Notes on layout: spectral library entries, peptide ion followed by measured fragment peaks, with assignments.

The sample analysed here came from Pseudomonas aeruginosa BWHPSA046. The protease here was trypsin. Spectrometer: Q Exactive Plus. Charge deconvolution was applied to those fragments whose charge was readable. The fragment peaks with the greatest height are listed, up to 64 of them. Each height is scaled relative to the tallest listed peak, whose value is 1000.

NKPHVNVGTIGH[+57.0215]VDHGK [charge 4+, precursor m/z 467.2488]
1751.921 = 14 "y16",
1623.829 = 64 "y15",
1526.783 = 24 "y14",
1077.546 = 37 "y10",
1000.477 = 27,
933.465 = 1000,
888.403 = 17,
806.392 = 28 "y7",
763.893 = 11 "y14^2",
749.365 = 36 "y6",
733.301 = 24,
732.379 = 19,
731.362 = 11 "y6-H2O",
659.348 = 23,
633.322 = 20,
632.344 = 14,
588.308 = 21,
582.276 = 20,
569.285 = 18,
560.279 = 46,
555.287 = 16 "y5",
536.280 = 15,
530.271 = 13 "y10-H2O^2",
503.258 = 12,
477.256 = 23 "b4",
460.236 = 14 "y8^2",
458.728 = 24,
458.234 = 30,
457.731 = 20,
449.221 = 62,
436.228 = 16,
425.742 = 16,
402.247 = 16,
341.194 = 20 "y3",
327.176 = 13,
310.149 = 14,
303.177 = 23,
292.141 = 16,
274.119 = 24,
267.642 = 16,
249.160 = 17,
246.155 = 15,
246.124 = 24,
236.140 = 11,
235.120 = 28,
226.118 = 14 "b2-NH3",
214.118 = 12,
209.105 = 90,
204.134 = 25 "y2",
201.123 = 18,
186.124 = 15 "y2-H2O",
181.108 = 12,
175.119 = 35,
173.128 = 42,
167.093 = 13,
158.092 = 14,
147.113 = 17 "y1",
143.117 = 13,
136.076 = 29,
129.102 = 76 "y1-H2O"
Probability correct: 0.85